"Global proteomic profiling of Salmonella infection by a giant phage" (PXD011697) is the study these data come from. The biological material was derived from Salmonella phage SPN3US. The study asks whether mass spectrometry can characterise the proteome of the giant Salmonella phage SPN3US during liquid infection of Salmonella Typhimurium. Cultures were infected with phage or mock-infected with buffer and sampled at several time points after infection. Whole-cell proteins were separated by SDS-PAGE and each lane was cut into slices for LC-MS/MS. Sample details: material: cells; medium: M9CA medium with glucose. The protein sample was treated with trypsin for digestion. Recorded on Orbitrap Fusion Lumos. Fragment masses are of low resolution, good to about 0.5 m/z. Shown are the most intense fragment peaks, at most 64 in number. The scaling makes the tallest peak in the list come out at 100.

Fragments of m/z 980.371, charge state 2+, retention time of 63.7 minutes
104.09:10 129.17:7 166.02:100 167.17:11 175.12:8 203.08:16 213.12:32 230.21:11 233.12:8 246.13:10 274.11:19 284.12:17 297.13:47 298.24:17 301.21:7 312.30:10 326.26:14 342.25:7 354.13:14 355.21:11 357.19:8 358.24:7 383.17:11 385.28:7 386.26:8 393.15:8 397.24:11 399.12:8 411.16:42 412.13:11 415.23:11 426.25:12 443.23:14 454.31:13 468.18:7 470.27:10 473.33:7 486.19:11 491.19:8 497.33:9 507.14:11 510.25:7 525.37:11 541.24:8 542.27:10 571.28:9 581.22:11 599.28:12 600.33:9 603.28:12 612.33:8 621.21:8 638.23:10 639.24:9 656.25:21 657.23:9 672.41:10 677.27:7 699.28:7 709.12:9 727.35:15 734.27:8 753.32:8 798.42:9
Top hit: SDAPDLGAAGGM(+15.99)GGMGGMGGMM(+15.99)
ID confidence: 60%
Runners-up: SDAPDLGAAGGMGGM(+15.99)GGMGGMM(+15.99) (confidence 25%); SDAPDLGAAGGMGGMGGM(+15.99)GGMM(+15.99) (confidence 10%)
Precursor neutral mass: 1958.727 Da
Ions assigned for the first candidate:
104.09 10 imm(M)
129.17 7 ?
166.02 100 y1
167.17 11 ?
175.12 8 a2
203.08 16 b2
213.12 32 ?
230.21 11 ?
233.12 8 ?
246.13 10 a3
274.11 19 b3
284.12 17 ?
297.13 47 y2
298.24 17 ?
301.21 7 ?
312.30 10 ?
326.26 14 ?
342.25 7 ?
354.13 14 y3
355.21 11 ?
357.19 8 ?
358.24 7 ?
383.17 11 ?
385.28 7 ?
386.26 8 ?
393.15 8 y4-H2O
397.24 11 ?
399.12 8 ?
411.16 42 y4
412.13 11 y4 iso1
415.23 11 ?
426.25 12 ?
443.23 14 ?
454.31 13 ?
468.18 7 b5-H2O
470.27 10 ?
473.33 7 ?
486.19 11 b5
491.19 8 ?
497.33 9 ?
507.14 11 ?
510.25 7 ?
525.37 11 ?
541.24 8 ?
542.27 10 y5
571.28 9 a6
581.22 11 y6-H2O or b6-H2O
599.28 12 b6 or y6
600.33 9 ?
603.28 12 ?
612.33 8 ?
621.21 8 ?
638.23 10 y7-H2O or b7-H2O
639.24 9 ?
656.25 21 y7 or b7
657.23 9 ?
672.41 10 ?
677.27 7 ?
699.28 7 a8
709.12 9 ?
727.35 15 b8
734.27 8 ?
753.32 8 ?
798.42 9 b9